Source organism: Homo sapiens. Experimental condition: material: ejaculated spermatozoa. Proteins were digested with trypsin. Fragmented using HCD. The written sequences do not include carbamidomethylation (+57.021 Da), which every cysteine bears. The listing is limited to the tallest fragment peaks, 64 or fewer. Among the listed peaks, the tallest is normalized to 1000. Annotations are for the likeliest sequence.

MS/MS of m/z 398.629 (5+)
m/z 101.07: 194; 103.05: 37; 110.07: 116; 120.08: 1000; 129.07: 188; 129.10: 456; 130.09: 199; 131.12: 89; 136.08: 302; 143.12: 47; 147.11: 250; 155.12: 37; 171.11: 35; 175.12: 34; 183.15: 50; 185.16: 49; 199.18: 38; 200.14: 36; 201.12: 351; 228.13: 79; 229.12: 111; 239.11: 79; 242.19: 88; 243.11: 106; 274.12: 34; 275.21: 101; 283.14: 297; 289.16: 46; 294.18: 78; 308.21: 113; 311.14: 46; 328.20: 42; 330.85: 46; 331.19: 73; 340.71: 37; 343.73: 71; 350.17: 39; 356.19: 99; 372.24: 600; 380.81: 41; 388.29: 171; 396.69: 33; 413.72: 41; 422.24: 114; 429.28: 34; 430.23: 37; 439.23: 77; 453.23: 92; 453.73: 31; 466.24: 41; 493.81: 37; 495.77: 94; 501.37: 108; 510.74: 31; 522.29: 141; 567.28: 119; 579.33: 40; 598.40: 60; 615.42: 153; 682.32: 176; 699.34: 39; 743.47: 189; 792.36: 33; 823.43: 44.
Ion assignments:
- y1, 147.11
- y2, 275.21
- y3, 388.29
- y4, 501.37
- y5, 615.42
- y5^2+, 308.21
- y6^2+, 343.73
- y7, 743.47
- y7^2+, 372.24
- b2, 311.14
- b6, 792.36
- b6^2+, 396.69
- b7^2+, 453.23
- b9^2+, 567.28
- y1-H2O, 129.10
- y1-NH3, 130.09
- a2, 283.14
- GA-CO internal, 101.07
- GA internal, 129.07
- IG-CO internal, 143.12
- IG internal, 171.11
- NI-CO internal, 200.14
- DI-CO internal, 201.12
- NI internal, 228.13
- DI internal, 229.12
- TH internal, 239.11
- LK internal, 242.19
- GAN internal, 243.11
- IGAN internal, 356.19
- H immonium, 110.07
- F immonium, 120.08
- Y immonium, 136.08
Hits:
1. FYTHKDILDIGANILKK, 0.99
PTMs: none
Monoisotopic mass: 1988.1095 Da
Bonds covered: 11 of 16
Protein match: Uncharacterized protein C6orf163 (C6orf163, Q5TEZ5)
Organism: Homo sapiens
Neutral mass: 1988.109 Da
Stretches of unproven order: F1-Y2, T3-D6, L8-D9